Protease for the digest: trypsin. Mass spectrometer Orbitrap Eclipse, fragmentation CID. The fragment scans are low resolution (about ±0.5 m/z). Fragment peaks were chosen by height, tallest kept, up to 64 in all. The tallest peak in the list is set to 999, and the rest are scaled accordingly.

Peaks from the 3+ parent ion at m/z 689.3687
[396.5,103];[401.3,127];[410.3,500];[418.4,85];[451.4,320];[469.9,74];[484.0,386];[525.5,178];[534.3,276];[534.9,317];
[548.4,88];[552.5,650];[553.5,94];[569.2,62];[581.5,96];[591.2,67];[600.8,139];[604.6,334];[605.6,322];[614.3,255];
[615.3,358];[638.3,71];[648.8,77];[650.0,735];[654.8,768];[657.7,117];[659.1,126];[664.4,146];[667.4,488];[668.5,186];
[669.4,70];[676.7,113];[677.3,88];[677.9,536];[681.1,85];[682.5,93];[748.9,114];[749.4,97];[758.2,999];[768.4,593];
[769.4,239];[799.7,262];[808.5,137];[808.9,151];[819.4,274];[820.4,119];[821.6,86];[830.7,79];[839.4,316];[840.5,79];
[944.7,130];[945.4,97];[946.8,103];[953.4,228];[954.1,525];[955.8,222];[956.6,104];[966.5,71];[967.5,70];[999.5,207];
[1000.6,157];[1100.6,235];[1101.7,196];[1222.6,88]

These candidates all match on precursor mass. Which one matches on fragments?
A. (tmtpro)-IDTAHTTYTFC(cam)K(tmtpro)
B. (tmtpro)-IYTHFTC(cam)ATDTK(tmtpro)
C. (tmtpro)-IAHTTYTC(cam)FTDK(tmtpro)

B
How many b and y ions does each candidate match? 7 for A, 19 for B and 4 for C.

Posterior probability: 0.99
Marked peaks:
- b4++, 410.3
- b1, 418.4
- y1, 451.4
- b5++, 484.0
- b6-H2O++, 525.5
- b6++ or y2-H2O, 534.3
- y2, 552.5
- y2 M+1, 553.5
- b2, 581.5
- b7++, 614.3
- b8++, 650.0
- b3-H2O, 664.4
- y3, 667.4
- y3 M+1, 668.5
- b3, 682.5
- b10-H2O++, 748.9
- b10++, 758.2
- y4, 768.4
- y4 M+1, 769.4
- b11++, 808.5
- b4, 819.4
- b4 M+1, 820.4
- y5, 839.4
- y5 M+1, 840.5
- b5, 966.5
- y6, 999.5
- y6 M+1, 1000.6
- y7, 1100.6
- y7 M+1, 1101.7